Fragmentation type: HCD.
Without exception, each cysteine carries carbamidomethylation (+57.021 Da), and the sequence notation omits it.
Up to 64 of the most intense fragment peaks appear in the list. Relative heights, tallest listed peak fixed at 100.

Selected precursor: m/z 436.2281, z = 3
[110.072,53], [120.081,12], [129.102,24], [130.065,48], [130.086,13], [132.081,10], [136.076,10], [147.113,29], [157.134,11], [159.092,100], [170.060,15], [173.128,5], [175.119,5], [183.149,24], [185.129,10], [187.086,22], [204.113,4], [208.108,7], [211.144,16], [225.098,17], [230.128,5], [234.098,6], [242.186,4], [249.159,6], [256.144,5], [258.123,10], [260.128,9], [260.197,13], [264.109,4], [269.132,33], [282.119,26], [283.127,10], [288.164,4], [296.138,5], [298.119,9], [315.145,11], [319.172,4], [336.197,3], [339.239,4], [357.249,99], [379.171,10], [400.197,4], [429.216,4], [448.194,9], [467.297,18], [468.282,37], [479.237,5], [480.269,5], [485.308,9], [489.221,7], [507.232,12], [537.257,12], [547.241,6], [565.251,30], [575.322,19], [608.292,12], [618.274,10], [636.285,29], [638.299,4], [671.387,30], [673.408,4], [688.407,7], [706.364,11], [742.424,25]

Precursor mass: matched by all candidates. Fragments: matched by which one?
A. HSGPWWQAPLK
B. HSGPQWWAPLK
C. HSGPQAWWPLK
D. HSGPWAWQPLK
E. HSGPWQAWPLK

It's D: HSGPWAWQPLK.

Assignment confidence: 99%
Fragment ions:
* 147.113 = y1 +K
* 260.197 = y2 +L
* 357.249 = y3 +P
* 485.308 = y4 +Q
* 671.387 = y5 +W
* 336.197 = y5^2
* 742.424 = y6 +A
* 225.098 = b2 +HS
* 282.119 = b3 +G
* 379.171 = b4 +P
* 565.251 = b5 +W
* 283.127 = b5^2
* 636.285 = b6 +A
* 129.102 = y1-18
* 130.086 = y1-17
* 242.186 = y2-18
* 339.239 = y3-18
* 467.297 = y4-18
* 468.282 = y4-17
* 264.109 = b3-18
* 547.241 = b5-18
* 618.274 = b6-18
* 537.257 = a5
* 608.292 = a6
* 183.149 = internal PL-28
* 211.144 = internal PL
* 230.128 = internal WA-28
* 258.123 = internal WA
* 315.145 = internal WQ
* 110.072 = imm(H)
* 159.092 = imm(W)